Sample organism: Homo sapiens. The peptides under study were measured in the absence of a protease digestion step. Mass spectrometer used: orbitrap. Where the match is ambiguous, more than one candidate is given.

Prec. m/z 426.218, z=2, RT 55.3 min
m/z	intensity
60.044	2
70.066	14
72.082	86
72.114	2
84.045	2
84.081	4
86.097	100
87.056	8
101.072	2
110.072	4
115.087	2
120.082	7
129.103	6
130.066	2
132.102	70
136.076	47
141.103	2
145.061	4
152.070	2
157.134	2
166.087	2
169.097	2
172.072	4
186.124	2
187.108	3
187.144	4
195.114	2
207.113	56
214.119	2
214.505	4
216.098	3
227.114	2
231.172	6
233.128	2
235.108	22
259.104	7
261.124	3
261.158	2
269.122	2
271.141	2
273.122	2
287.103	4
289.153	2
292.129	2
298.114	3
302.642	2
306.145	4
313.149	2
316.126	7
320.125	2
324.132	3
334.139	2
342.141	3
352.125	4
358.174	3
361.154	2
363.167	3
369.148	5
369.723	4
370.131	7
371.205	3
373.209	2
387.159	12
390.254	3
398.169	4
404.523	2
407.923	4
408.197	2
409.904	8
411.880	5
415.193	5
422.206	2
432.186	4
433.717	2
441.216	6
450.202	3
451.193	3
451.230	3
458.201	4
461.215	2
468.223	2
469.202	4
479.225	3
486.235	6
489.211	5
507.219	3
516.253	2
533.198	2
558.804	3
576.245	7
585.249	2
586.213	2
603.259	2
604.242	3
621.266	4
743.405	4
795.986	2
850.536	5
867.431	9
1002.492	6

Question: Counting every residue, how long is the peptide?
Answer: Residue count: 9.

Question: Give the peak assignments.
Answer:
- 132.102: y1 +L
- 231.172: y2 +V
- 235.108: b2 +AY
- 306.145: b3 +A
- 363.167: b4 +G
- 450.202: b5 +S
- 507.219: b6 +G
- 621.266: b7 +N
- 432.186: b5-H2O
- 489.211: b6-H2O
- 603.259: b7-H2O
- 604.242: b7-NH3
- 207.113: a2
- 422.206: a5
- 479.225: a6
- 145.061: GS internal
- 172.072: GN internal
- 186.124: NV-CO internal
- 214.119: NV internal
- 216.098: AGS internal
- 259.104: SGN internal
- 271.141: GNV internal
- 273.122: AGSG internal
- 292.129: YAG internal
- 316.126: GSGN internal
- 358.174: SGNV internal
- 60.044: imm S
- 72.082: imm V
- 86.097: imm L/I
- 87.056: imm N
- 136.076: imm Y

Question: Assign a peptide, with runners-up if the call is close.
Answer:
* AYAGSGNVL [confident]

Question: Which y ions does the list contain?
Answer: y1 and y2.

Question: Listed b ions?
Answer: b2, b3, b4, b5, b6 and b7.

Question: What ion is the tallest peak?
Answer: The ion imm L/I gives the peak at m/z 86.097; it corresponds to the immonium ion of leucine or isoleucine.

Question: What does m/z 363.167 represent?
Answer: m/z 363.167: b4, the first 4 residues (AYAG), charge 1+.